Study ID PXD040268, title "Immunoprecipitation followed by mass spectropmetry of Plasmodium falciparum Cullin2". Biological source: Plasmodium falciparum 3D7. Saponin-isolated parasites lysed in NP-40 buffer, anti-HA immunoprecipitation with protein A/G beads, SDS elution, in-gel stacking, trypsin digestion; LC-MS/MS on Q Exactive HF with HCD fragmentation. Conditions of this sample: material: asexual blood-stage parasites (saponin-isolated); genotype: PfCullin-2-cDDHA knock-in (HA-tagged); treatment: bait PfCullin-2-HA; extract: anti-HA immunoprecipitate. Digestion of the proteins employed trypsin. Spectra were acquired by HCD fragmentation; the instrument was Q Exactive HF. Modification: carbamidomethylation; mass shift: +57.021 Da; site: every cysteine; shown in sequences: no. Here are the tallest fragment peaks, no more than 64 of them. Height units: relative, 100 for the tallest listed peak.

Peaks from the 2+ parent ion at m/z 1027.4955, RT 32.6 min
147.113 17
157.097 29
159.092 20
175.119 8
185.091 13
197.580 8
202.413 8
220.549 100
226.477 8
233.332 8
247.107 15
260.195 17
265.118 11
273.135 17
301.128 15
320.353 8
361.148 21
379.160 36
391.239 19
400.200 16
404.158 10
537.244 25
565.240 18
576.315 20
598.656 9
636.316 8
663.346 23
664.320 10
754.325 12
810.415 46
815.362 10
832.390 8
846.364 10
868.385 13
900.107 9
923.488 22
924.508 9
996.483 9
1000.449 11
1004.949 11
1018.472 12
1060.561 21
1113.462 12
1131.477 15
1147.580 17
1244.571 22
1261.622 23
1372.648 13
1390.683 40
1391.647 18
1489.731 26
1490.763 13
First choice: YTNWVENSHIFSGQMIK
Probability: 99%
Other possibilities: none
Elemental formula: C93H136N24O27S; Precursor mass error: +1.8 ppm; Intensity explained: 67%; Backbone bonds with an ion: 14 of 16; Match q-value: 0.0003; Species: Plasmodium falciparum; Precursor neutral mass: 2052.976 Da
Ions assigned: 147.113: y1, 260.195: y2, 391.239: y3, 576.315: y5, 663.346: y6, 810.415: y7, 923.488: y8, 1060.561: y9, 1147.580: y10, 1261.622: y11, 1390.683: y12, 1489.731: y13, 265.118: b2, 379.160: b3, 565.240: b4, 664.320: b5, 1131.477: b9, 1244.571: b10, 1391.647: b11, 832.390: b14^2, 1372.648: y12-H2O, 247.107: b2-H2O, 361.148: b3-H2O, 1113.462: b9-H2O, 537.244: a4, 636.316: a5, 1018.472: prec-H2O^2, 273.135: internal-NW-CO, 301.128: internal-NW, 400.200: internal-NWV, 404.158: internal-SGQM, 159.092: imm(W)